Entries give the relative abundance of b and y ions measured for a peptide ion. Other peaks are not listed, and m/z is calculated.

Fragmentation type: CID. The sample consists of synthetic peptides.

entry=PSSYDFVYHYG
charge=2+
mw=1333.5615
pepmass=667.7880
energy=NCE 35
m/z;интенсивность;отнесение
239.10;110;y2
272.12;50;b3
319.65;60;y5^2
376.16;300;y3
393.18;40;y6^2
435.19;60;b4
532.23;250;y8^2
539.22;849;y4
548.74;999;b9^2
550.21;749;b5
619.26;579;y10^2
630.27;979;b10^2
638.29;460;y5
697.28;140;b6
785.36;729;y6
796.35;160;b7
900.39;370;y7
959.41;340;b8
1063.45;350;y8
1096.47;420;b9
1150.48;360;y9
1237.52;250;y10

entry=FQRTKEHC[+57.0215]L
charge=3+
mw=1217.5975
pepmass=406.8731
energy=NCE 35
m/z;интенсивность;отнесение
132.10;22;y1
276.13;34;b2
292.13;180;y2
331.19;11;b5^2
394.19;11;y6^2
395.71;281;b6^2
464.24;999;b7^2
472.24;101;y7^2
536.27;202;y8^2
544.26;247;b8^2
558.23;22;y4

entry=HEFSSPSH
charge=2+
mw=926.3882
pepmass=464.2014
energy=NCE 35
m/z;интенсивность;отнесение
156.08;266;y1
243.11;51;y2
267.11;771;b2
340.16;291;y3
386.67;63;b7^2
395.67;190;y7^2
414.18;139;b3
427.19;76;y4
501.21;89;b4
514.23;228;y5
588.24;89;b5
661.29;999;y6
685.29;76;b6
772.33;367;b7
790.34;367;y7